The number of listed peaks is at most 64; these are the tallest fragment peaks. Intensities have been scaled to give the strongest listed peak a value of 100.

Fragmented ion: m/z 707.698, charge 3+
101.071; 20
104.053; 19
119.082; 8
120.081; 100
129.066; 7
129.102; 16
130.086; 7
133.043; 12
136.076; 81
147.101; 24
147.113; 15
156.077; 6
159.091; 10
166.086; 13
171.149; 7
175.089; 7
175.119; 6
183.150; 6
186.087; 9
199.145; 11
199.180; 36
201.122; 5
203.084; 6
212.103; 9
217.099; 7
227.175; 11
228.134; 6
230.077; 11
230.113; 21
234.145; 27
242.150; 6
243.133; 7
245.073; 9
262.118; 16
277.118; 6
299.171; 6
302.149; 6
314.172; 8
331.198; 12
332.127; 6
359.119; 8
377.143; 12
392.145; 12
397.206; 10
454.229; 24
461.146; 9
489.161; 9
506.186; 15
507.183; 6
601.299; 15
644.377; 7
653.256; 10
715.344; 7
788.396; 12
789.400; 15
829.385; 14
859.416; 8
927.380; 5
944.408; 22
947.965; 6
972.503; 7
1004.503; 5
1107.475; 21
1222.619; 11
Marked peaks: y1 +K (147.11), y2 +S (234.15), y3 +P (331.20), y6 +GQK (644.38), y9 +C[+57.0215]TV (1004.50), y11 +FA (1222.62), y17++ (947.97), b2 +LL (227.18), y1-H2O (129.10), y1-NH3 (130.09), y3-NH3 (314.17), a2 (199.18), internal NAL (299.17), internal C[+57.0215]DNA (461.15), Q immonium (101.07), F immonium (120.08), C(cam) immonium (133.04)
Best hit: LLC[+57.0215]DNALVFAC[+57.0215]TVGQKPSK, probability 0.90
Mods: carbamidomethylation on C3 and carbamidomethylation on C11 | Formula: C92H153N25O28S2 | Monoisotopic mass: 2120.0758 Da | Explained intensity: 35% | Bond coverage: 7 of 18 | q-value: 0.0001 | Taxon: Arabidopsis thaliana | Precursor neutral mass: 2120.072 Da

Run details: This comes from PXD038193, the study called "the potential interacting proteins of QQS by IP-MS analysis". Sample organism: Arabidopsis thaliana. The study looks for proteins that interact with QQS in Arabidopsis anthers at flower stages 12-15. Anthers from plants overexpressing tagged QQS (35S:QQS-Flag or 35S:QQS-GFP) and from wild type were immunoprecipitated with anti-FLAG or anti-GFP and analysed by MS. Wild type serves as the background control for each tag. The sample: material: anthers; time: flower stage 12-15; genotype: QQS overexpression (35S:QQS-GFP); extract: anti-GFP immunoprecipitation. Peptides were generated by digestion with trypsin. Recorded with HCD fragmentation (instrument: LTQ).